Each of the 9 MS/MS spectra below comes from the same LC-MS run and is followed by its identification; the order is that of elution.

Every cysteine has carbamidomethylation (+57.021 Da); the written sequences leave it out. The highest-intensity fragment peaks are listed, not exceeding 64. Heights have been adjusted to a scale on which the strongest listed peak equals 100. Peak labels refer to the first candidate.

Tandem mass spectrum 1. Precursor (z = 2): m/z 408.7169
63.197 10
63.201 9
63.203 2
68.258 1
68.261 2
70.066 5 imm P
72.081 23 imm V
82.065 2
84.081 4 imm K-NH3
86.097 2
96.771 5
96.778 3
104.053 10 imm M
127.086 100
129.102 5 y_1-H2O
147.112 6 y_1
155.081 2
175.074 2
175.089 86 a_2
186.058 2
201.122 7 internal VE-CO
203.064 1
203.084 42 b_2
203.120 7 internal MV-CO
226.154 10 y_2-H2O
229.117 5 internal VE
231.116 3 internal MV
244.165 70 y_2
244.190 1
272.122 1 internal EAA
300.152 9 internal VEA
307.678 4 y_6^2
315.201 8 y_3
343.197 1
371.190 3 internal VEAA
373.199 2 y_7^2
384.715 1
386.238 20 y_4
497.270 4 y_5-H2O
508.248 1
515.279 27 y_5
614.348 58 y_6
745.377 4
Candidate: AMVEAAPK (very high, 99%)
Elemental formula: C35H61N9O11S
Precursor error: -2.3 ppm
Backbone bonds with an ion: 7 of 7
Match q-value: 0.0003

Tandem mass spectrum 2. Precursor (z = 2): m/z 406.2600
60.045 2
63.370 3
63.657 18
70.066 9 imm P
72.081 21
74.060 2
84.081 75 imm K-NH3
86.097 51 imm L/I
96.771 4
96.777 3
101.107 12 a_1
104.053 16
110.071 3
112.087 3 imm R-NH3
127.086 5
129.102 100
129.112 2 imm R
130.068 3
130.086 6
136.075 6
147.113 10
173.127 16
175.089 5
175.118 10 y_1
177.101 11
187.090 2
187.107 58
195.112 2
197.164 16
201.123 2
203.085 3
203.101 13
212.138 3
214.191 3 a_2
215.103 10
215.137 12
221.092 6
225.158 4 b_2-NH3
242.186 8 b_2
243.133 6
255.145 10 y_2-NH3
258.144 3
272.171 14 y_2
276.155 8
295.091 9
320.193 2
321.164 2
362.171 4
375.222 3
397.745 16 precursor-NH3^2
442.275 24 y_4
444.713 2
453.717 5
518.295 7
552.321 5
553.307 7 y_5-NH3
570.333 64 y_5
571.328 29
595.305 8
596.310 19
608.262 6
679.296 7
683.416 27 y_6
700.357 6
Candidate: KIQGLPR (very high, 99%)
Elemental formula: C36H66N12O9
Precursor error: -2.6 ppm
Backbone bonds with an ion: 5 of 6
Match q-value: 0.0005

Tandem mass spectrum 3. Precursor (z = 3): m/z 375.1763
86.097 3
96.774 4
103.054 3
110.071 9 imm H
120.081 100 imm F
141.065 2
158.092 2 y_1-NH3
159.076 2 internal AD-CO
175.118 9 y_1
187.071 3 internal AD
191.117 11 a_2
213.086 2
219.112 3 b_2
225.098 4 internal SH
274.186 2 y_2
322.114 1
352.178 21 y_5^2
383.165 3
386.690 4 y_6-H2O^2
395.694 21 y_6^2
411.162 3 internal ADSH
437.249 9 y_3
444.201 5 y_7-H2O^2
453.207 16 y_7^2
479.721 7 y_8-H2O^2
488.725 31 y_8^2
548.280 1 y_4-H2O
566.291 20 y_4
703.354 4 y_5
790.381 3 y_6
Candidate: FADSHEYVR (very high, 99%)
Elemental formula: C50H70N14O16
Precursor error: -2.1 ppm
Backbone bonds with an ion: 8 of 8
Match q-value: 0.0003

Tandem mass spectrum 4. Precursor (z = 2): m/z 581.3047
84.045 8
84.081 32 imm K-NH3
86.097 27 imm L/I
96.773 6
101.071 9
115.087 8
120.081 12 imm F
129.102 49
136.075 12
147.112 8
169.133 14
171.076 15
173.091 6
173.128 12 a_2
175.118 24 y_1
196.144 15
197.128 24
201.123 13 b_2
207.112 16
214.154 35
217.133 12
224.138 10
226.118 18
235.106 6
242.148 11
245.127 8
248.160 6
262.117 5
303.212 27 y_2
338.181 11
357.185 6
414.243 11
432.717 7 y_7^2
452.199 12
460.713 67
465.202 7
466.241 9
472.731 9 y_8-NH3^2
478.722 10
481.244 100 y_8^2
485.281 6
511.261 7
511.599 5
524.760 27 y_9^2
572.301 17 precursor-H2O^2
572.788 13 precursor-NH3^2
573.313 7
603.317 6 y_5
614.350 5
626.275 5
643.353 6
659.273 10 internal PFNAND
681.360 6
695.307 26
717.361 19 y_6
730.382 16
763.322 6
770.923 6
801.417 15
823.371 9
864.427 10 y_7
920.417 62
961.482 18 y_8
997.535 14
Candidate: ISPFNANDKR (very high, 99%)
Elemental formula: C50H80N16O16
Precursor error: +0.9 ppm
Backbone bonds with an ion: 7 of 9
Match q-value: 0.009

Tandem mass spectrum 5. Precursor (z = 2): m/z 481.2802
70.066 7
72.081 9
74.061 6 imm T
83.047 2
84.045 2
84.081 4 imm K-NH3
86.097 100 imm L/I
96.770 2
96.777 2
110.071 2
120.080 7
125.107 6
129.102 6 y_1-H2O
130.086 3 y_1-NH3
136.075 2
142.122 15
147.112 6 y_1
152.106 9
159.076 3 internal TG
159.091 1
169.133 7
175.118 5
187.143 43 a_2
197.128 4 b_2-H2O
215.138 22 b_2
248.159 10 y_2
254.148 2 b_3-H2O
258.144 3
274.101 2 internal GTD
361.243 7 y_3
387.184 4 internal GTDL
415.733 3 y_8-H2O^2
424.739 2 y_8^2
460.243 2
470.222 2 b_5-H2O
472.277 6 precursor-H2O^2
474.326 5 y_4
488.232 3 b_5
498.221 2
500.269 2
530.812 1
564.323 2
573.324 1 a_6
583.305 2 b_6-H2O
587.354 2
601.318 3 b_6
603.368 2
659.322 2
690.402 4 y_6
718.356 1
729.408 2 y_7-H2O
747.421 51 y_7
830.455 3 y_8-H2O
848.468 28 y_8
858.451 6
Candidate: LTGTDLLTK (very high, 99%)
Elemental formula: C42H76N10O15
Precursor error: -3.4 ppm
Backbone bonds with an ion: 7 of 8
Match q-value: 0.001

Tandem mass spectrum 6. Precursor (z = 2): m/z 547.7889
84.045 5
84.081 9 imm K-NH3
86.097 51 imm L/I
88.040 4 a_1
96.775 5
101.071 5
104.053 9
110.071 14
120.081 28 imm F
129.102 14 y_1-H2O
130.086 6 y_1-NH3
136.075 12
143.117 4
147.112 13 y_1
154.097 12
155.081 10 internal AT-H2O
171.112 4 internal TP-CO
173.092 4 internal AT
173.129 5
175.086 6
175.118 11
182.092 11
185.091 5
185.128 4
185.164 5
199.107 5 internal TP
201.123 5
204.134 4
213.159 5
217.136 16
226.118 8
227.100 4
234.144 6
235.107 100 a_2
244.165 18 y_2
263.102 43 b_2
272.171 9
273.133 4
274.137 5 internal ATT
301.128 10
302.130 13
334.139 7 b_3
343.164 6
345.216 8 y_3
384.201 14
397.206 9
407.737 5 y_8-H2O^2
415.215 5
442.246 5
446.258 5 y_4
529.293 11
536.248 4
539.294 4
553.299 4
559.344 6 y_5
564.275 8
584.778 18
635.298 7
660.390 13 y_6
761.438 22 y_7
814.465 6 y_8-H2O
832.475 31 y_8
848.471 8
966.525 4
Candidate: DFATTLTTPK (very high, 99%)
Elemental formula: C49H79N11O17
Precursor error: -2.1 ppm
Backbone bonds with an ion: 8 of 9
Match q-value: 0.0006

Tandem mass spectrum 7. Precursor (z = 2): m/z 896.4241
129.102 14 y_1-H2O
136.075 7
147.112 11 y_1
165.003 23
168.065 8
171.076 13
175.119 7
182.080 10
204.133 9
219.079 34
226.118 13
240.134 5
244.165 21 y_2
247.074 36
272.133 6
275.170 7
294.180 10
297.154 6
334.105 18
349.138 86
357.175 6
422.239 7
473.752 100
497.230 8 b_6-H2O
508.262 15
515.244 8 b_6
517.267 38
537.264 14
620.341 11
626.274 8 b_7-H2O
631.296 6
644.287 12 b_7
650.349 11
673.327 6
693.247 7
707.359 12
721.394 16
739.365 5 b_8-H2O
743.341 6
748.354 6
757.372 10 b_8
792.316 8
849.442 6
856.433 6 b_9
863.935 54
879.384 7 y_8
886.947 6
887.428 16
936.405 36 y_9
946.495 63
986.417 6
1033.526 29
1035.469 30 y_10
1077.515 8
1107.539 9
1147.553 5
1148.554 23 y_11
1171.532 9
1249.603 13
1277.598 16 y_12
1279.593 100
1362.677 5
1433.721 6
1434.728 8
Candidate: GADTGLEIVGMNSTSDPK (high, 90%)
Elemental formula: C73H122N20O30S
Precursor error: -1.1 ppm
Backbone bonds with an ion: 7 of 17
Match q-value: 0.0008

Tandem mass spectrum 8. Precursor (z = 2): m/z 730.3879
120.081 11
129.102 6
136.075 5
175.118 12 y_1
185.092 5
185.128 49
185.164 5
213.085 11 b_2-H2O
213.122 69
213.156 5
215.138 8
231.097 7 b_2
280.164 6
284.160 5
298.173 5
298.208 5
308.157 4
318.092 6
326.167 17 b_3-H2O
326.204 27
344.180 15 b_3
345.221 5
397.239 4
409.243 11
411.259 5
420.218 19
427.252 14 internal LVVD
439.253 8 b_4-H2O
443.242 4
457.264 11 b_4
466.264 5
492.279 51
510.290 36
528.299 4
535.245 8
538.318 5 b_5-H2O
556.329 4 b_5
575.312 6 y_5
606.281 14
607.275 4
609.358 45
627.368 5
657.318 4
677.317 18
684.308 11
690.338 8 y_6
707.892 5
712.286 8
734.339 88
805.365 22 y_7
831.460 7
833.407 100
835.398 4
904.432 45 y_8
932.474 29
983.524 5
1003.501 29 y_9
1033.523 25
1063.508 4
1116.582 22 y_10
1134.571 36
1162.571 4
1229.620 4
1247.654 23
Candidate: ETILVVDDEASIR (high, 90%)
Elemental formula: C62H106N16O24
Precursor error: +3.2 ppm
Backbone bonds with an ion: 8 of 12
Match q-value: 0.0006

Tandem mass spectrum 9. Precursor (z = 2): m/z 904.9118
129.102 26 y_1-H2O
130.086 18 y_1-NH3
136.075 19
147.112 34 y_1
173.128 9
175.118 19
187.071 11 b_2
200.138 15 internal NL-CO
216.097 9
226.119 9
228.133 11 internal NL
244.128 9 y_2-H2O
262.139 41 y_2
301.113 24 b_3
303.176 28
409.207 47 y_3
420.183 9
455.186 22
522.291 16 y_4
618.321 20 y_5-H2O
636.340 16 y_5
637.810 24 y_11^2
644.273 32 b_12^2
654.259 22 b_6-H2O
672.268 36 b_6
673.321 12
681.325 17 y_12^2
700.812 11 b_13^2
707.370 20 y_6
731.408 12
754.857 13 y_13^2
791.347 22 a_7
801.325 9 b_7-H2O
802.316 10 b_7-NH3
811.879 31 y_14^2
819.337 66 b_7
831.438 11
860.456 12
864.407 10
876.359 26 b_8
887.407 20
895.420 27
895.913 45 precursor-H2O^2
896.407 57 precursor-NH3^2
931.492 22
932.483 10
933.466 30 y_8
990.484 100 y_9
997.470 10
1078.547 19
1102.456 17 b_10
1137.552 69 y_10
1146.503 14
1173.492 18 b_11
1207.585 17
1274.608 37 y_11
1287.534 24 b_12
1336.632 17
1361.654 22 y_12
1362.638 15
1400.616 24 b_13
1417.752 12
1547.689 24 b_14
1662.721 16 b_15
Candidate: GENFSHFGPEANLFDK (very high, 99%)
Elemental formula: C82H113N21O26
Precursor error: -4.2 ppm
Backbone bonds with an ion: 13 of 15
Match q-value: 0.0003

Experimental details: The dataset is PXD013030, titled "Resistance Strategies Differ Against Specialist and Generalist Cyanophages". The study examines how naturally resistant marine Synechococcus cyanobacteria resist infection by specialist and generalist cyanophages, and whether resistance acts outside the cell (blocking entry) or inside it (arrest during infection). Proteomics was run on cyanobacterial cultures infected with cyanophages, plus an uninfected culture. The sample: organism: Synechococcus; treatment: cyanophage infection. Peptides were produced with trypsin as the protease. MS instrument: Q Exactive | fragmentation: HCD.